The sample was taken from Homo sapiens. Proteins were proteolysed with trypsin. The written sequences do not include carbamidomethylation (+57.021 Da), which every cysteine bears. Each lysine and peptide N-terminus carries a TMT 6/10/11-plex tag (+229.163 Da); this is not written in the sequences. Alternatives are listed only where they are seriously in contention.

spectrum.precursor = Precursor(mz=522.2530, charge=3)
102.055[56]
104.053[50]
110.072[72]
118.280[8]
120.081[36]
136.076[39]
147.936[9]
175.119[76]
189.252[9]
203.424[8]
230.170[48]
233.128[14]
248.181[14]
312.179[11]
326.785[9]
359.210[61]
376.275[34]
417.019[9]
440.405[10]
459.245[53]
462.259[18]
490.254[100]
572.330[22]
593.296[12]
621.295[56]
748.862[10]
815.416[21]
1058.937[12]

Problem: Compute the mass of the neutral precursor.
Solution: The m/z less the proton mass (1.00728), all multiplied by 3, is 1563.737 Da.

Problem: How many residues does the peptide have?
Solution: Length: 11 residues.

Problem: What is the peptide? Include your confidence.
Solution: EMMEGGELFHR - confident

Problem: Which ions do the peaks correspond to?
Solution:
* 175.12 = y1
* 312.18 = y2
* 459.25 = y3
* 572.33 = y4
* 815.42 = y7
* 359.21 = b1
* 490.25 = b2
* 621.30 = b3
* 462.26 = a2
* 593.30 = a3
* 102.06 = imm. E
* 104.05 = imm. M
* 110.07 = imm. H
* 120.08 = imm. F
* 230.17 = tag ion

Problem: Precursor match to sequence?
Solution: Calc. m/z 522.2532, error -0.3 ppm.